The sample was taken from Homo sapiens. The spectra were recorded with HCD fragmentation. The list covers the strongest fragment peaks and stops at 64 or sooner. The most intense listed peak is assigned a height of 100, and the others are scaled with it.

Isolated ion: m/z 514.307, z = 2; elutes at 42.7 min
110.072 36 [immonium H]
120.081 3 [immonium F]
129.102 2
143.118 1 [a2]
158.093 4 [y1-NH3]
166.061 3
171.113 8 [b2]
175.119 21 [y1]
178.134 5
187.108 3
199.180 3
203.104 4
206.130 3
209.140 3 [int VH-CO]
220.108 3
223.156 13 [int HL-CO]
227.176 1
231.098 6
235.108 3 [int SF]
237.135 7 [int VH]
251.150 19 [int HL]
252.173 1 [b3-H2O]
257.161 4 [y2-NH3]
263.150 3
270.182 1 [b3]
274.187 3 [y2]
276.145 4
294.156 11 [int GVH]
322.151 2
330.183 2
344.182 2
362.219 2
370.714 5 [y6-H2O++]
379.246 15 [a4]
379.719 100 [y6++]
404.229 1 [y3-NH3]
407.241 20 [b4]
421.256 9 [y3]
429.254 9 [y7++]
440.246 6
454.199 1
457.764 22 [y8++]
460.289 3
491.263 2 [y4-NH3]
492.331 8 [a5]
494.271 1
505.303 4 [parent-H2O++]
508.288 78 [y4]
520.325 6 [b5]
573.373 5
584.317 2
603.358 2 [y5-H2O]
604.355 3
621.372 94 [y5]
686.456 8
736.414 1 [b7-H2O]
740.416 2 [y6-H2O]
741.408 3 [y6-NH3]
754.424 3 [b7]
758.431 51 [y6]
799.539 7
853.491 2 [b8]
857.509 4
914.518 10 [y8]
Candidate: LGVHLSFVR
Conf.: secure
PTMs: none
Molecular formula: C48H78N14O11
Theoretical neutral mass: 1026.5974 Da
Intensity explained: 87%
Cleavages seen: 8 of 8
Protein match: ADP-ribosylation factor GTPase-activating protein 1 (ARFGAP1, Q8N6T3)
Position in protein: 52-60
Taxon: Homo sapiens
Order not shown by the fragments: none